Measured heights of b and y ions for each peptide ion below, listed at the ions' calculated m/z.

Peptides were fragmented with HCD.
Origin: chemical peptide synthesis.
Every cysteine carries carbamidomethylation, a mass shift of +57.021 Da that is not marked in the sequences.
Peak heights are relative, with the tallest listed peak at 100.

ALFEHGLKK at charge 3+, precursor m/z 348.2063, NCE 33
147.113	100.0 [y1]
185.128	29.4 [b2]
223.160	2.6 [y4^2+]
275.208	68.8 [y2]
291.690	65.9 [y5^2+]
356.211	12.1 [y6^2+]
388.292	31.6 [y3]
429.745	46.9 [y7^2+]
445.313	97.5 [y4]
486.287	8.0 [y8^2+]
582.372	98.2 [y5]
711.415	36.7 [y6]
858.483	17.2 [y7]

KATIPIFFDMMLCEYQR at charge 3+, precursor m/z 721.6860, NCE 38
175.119	52.0 [y1]
200.139	8.2 [b2]
256.166	1.2 [b5^2+]
301.187	2.3 [b3]
303.178	11.4 [y2]
378.161	4.2 [y5^2+]
414.271	28.4 [b4]
466.241	37.1 [y3]
511.324	4.9 [b5]
595.283	34.3 [y4]
624.408	24.8 [b6]
755.314	100.0 [y5]
771.476	16.6 [b7]
868.398	74.6 [y6]
999.439	32.0 [y7]
1033.572	30.4 [b9]
1130.479	12.5 [y8]
1164.612	9.4 [b10]
1245.506	9.0 [y9]
1295.653	2.5 [b11]
1392.574	2.6 [y10]

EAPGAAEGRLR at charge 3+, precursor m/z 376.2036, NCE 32
175.119	6.0 [y1]
201.087	3.3 [b2]
251.166	13.8 [y4^2+]
288.203	1.7 [y2]
315.688	1.4 [y5^2+]
351.206	6.9 [y6^2+]
386.725	13.9 [y7^2+]
415.236	100.0 [y8^2+]
426.198	1.2 [b5]
463.762	36.5 [y9^2+]
499.281	0.8 [y10^2+]
501.326	2.2 [y4]
630.368	1.4 [y5]
701.405	1.6 [y6]
772.442	0.6 [y7]
829.464	2.3 [y8]